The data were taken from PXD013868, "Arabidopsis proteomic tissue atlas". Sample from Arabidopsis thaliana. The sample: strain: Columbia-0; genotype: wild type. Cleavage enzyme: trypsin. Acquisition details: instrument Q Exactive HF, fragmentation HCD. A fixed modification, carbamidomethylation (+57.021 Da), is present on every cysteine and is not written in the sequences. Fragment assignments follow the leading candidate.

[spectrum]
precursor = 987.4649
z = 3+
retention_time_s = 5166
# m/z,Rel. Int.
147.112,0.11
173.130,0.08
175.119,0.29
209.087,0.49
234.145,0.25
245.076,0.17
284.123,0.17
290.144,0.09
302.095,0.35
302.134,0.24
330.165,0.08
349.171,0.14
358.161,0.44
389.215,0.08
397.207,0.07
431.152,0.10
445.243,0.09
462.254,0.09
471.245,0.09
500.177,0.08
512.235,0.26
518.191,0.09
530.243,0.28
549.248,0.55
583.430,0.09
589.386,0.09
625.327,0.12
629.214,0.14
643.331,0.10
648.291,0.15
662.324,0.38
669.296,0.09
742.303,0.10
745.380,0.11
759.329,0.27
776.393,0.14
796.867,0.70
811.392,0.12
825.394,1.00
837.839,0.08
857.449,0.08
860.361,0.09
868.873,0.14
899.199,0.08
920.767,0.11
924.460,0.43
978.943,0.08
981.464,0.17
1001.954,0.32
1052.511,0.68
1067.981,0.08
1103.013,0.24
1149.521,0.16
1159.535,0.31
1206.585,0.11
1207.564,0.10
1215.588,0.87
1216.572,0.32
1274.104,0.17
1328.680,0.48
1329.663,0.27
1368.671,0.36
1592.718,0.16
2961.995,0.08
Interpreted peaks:
648.291	y5+
776.393	y6+
445.243	y7++
669.296	y11++
1592.718	y14+
796.867	y14++
1001.954	y17++
1103.013	y19++
1159.535	y20++
302.134	b3+
530.243	b5+
643.331	b6+
857.449	b8+
1368.671	b12+
978.943	b18++
1207.564	b22++
284.123	b3-H2O+
397.207	b4-H2O+
512.235	b5-H2O+
625.327	b6-H2O+
981.464	precursor-H2O+++
330.165	internal TLD
Best match: EATLDILTTHCIPSAMSDDLKTEERN
Conf.: 0.90
PTMs: only the fixed ones
Precursor mass error: -5.9 ppm
Matched intensity: 30%
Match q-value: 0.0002
Observed mass: 2959.373 Da
Order not shown by the fragments: E1-T3, L4-D5, H10-I12, P13-A15, M16-D18, E23-N26